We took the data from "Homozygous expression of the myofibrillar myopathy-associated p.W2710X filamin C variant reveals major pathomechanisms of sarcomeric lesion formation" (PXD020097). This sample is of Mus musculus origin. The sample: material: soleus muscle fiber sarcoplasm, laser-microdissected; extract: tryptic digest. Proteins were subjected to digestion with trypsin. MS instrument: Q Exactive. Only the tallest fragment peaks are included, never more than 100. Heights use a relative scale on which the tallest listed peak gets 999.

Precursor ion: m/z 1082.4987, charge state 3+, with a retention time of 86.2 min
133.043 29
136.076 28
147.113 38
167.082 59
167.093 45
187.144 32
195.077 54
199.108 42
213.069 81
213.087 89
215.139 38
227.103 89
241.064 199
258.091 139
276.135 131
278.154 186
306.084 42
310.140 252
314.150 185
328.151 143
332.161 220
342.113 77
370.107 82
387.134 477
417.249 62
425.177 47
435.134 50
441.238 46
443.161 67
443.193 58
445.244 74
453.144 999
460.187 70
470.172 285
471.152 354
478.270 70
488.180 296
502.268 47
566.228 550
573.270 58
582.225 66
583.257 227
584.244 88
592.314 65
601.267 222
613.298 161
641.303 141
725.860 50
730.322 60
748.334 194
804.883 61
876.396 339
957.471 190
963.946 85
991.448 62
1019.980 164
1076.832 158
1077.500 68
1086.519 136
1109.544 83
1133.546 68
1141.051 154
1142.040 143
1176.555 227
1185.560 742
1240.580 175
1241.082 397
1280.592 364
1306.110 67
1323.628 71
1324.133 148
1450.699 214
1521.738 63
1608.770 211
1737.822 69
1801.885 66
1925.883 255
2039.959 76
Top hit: C(+57.02)PETLFQPSFIGMESAGIH(+57.02)ETTYNSIMK
Est. probability: 90%
Modified residues: carbamidomethylation on C1 and carbamidomethylation on H19
Elemental formula: C142H217N35O46S3
Calculated mass: 3244.4879 Da
Precursor error: -4.2 ppm
Share of listed intensity explained: 63%
Bond coverage: 19 of 27
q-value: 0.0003
Order taken from the database: C1-P2, P8-F10, G12-M13, G17-I18, T21-Y23, S25-I26
Fragment ions: 133.043 a1, 136.076 imm. Y, 147.113 y1, 187.144 int. TL-CO, 199.108 int. PE-CO, 215.139 int. TL, 227.103 int. PE, 258.091 b2, 276.135 int. FQ, 278.154 y2, 310.140 int. PET-H2O, 314.150 int. PSF-H2O, 328.151 int. PET, 332.161 int. PSF, 387.134 b3, 425.177 int. H(+57.02)ET, 441.238 int. PETL, 445.244 int. PSFI, 460.187 a4, 470.172 b4-H2O, 478.270 y4, 488.180 b4, 502.268 int. PSFIG, 573.270 a5, 583.257 b5-H2O, 592.314 y5, 601.267 b5, 725.860 y12++, 730.322 b6-H2O, 748.334 b6, 804.883 y14++, 876.396 b7, 957.471 y8, 1019.980 y18++, 1076.832 precursor-NH3+++, 1086.519 y9, 1176.555 y21-H2O++, 1185.560 y21++, 1240.580 y22-H2O++, 1241.082 y22-NH3++, 1280.592 y10, 1450.699 y12, 1521.738 y13, 1608.770 y14, 1737.822 y15, 1925.883 y17